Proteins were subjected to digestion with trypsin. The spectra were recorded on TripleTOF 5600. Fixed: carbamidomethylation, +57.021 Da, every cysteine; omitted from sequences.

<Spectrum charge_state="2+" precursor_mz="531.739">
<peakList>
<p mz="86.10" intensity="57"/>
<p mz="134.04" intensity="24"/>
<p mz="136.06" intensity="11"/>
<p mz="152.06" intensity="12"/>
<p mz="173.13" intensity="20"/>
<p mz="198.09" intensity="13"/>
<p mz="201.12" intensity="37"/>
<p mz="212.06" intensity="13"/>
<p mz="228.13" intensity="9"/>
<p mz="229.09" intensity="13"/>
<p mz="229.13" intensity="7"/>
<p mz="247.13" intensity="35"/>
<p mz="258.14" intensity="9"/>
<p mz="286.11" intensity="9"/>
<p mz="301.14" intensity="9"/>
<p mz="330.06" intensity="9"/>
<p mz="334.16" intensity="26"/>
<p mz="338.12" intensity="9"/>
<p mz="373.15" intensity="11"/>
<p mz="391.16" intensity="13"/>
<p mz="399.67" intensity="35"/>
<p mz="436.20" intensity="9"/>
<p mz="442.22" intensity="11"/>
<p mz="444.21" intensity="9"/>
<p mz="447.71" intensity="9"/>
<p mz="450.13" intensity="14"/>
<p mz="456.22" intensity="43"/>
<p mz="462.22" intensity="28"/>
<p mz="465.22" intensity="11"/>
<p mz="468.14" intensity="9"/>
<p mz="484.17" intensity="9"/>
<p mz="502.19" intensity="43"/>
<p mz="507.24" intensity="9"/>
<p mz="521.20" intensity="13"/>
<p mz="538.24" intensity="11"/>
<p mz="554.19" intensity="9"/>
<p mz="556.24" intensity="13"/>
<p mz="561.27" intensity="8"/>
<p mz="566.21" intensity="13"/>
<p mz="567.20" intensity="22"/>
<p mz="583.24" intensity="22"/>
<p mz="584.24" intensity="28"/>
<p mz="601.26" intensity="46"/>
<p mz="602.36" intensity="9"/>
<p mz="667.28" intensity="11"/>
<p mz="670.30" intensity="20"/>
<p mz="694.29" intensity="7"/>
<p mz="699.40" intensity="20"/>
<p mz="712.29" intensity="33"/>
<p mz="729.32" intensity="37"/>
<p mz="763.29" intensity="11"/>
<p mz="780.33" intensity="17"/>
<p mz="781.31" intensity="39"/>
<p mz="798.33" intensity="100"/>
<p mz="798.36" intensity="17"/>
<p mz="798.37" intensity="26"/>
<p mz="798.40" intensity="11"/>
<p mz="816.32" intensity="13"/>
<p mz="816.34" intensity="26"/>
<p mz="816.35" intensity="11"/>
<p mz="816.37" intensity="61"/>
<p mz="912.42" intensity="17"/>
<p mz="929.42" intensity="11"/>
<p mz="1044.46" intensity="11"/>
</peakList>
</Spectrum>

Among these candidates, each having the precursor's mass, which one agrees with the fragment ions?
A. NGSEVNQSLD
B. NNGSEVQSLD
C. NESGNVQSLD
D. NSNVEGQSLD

B. Ion types: b and y; matched: 8 for A, 11 for B, 9 for C and 8 for D.

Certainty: almost certain, 99%
Fragment matches: 86.10 -> imm. L/I, 134.04 -> y1, 173.13 -> int. SL-CO, 201.12 -> int. SL, 212.06 -> b2-NH3, 228.13 -> int. VQ, 247.13 -> y2, 286.11 -> b3, 334.16 -> y3, 373.15 -> b4, 444.21 -> y4-H2O, 462.22 -> y4, 484.17 -> b5-H2O, 502.19 -> b5, 583.24 -> b6-H2O, 584.24 -> b6-NH3, 601.26 -> b6, 712.29 -> b7-NH3, 729.32 -> b7, 798.33 -> b8-H2O, 816.35 -> b8, 816.37 -> y8-H2O, 912.42 -> b9-NH3, 929.42 -> b9